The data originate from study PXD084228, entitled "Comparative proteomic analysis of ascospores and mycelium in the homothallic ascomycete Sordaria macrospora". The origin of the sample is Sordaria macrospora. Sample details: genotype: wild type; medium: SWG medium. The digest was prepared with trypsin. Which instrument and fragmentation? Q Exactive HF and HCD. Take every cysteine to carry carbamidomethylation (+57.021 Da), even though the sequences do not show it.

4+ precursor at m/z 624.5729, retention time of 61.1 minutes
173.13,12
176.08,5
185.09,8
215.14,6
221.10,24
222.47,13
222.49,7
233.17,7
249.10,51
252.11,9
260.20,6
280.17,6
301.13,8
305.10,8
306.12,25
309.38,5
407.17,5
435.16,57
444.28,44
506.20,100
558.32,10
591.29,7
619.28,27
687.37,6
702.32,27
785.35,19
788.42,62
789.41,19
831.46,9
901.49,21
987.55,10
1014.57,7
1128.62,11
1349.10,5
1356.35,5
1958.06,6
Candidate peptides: {"[Gln->pyro-Glu]-QHGEAITTVFYHNLITENPSLK": "99%"}
Chemical formula: C113H171N29O35
Theoretical neutral mass: 2494.2492 Da
Matched intensity: 79%
Bonds covered: 13 of 21
Protein: nitric oxide dioxygenase (SMACR_05696, A0A8S8ZP45)
Protein positions: 20-41
Taxon: Sordaria macrospora
Order taken from the database: Q1-H2, T7-H12, P19-S20, L21-K22
Explained peaks: 185.09 internal PS, 215.14 internal IT, 221.10 a2, 249.10 b2, 252.11 internal HN, 260.20 y2, 301.13 internal YH, 306.12 b3, 407.17 a4, 435.16 b4, 444.28 y4, 506.20 b5, 558.32 y5, 591.29 a6, 619.28 b6, 687.37 y6, 702.32 b7-H2O, 788.42 y7, 901.49 y8, 1014.57 y9, 1128.62 y10